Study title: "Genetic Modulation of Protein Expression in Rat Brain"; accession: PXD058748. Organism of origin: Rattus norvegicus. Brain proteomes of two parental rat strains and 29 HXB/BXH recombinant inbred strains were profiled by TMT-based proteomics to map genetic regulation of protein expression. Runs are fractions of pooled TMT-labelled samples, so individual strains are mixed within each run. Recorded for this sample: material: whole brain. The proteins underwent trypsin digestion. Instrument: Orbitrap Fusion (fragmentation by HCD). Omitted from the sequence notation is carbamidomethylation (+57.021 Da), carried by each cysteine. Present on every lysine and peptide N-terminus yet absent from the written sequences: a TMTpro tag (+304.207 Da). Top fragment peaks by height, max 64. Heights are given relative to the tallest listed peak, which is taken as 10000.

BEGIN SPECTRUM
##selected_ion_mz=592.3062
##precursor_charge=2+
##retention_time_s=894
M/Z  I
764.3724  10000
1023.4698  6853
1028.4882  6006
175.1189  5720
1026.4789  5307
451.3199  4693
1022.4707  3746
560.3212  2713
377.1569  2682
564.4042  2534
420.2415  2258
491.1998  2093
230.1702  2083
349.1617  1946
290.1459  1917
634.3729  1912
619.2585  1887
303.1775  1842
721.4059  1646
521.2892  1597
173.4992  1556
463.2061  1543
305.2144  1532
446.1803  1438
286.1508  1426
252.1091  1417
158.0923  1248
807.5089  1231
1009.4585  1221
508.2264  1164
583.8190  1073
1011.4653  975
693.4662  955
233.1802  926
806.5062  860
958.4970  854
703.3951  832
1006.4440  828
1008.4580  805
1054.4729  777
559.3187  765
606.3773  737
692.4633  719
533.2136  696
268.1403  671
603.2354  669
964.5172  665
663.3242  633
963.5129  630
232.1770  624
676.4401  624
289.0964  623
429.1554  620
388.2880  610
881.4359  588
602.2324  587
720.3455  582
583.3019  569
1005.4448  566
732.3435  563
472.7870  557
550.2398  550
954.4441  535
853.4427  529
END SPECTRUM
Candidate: DTLSCQR 99%
PTMs: only the fixed ones; Elemental formula: C41[13C]7H83N13[15N]2O17S; Intensity explained: 35%; Protein: Exportin-5 (Xpo5, A0A8I6AKL8); Taxon: Rattus norvegicus; Order taken from the database: none
What each peak is: [(158.0923, "y1-NH3"), (175.1189, "y1"), (286.1508, "y2-NH3"), (303.1775, "y2"), (305.2144, "tag ion"), (420.2415, "b1"), (446.1803, "y3-NH3"), (463.2061, "y3"), (521.2892, "b2"), (533.2136, "y4-NH3"), (550.2398, "y4"), (583.3019, "precursor-H2O 2+"), (606.3773, "a3"), (634.3729, "b3"), (663.3242, "y5"), (703.3951, "b4-H2O"), (721.4059, "b4"), (764.3724, "y6"), (853.4427, "a5"), (881.4359, "b5")]